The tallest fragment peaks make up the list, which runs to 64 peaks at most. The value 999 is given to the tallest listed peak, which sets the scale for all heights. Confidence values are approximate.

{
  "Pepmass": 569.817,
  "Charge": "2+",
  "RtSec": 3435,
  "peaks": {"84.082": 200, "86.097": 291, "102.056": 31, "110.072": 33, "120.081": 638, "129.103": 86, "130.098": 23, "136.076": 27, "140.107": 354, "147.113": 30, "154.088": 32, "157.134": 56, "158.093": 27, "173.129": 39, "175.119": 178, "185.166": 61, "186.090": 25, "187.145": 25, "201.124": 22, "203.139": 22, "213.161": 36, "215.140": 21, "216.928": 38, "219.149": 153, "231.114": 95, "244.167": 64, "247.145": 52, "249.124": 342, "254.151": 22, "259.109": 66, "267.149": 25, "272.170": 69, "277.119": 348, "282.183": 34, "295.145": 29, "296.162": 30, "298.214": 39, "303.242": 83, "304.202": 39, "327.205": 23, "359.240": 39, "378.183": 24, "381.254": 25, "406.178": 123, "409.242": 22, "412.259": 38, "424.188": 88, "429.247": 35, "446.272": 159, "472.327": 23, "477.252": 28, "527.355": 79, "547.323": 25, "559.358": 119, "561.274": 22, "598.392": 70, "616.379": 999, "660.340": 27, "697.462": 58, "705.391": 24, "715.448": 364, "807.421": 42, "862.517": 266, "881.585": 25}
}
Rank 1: EFFVGLSK[+56.0262]R (prob. 0.90)
Modifications: propionylation on K8; Elemental formula: C54H83N13O14; Monoisotopic mass: 1137.6182 Da; Matched intensity: 68%; Bonds covered: 7 of 8; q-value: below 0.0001; Measured neutral mass: 1137.619 Da
Fragment assignments: [(86.097, "immonium L/I"), (102.056, "a1"), (120.081, "immonium F"), (158.093, "y1-NH3"), (173.129, "int(LS-CO)"), (175.119, "y1"), (201.124, "int(LS)"), (219.149, "int(FV-CO)"), (247.145, "int(FV)"), (249.124, "a2"), (259.109, "b2-H2O"), (267.149, "int(FF-CO)"), (277.119, "b2"), (295.145, "int(FF)"), (359.240, "y2"), (406.178, "b3-H2O"), (424.188, "b3"), (429.247, "y3-NH3"), (446.272, "y3"), (559.358, "y4"), (616.379, "y5"), (715.448, "y6"), (862.517, "y7")]

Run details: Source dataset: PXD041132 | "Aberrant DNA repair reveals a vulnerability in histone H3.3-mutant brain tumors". The biological source of the sample is Homo sapiens. Sample details: strain: U2OS; material: cells (histone gel bands from total extract). Enzyme used for proteolysis: trypsin. The mass spectrometer used was Q Exactive HF, with HCD as the fragmentation method.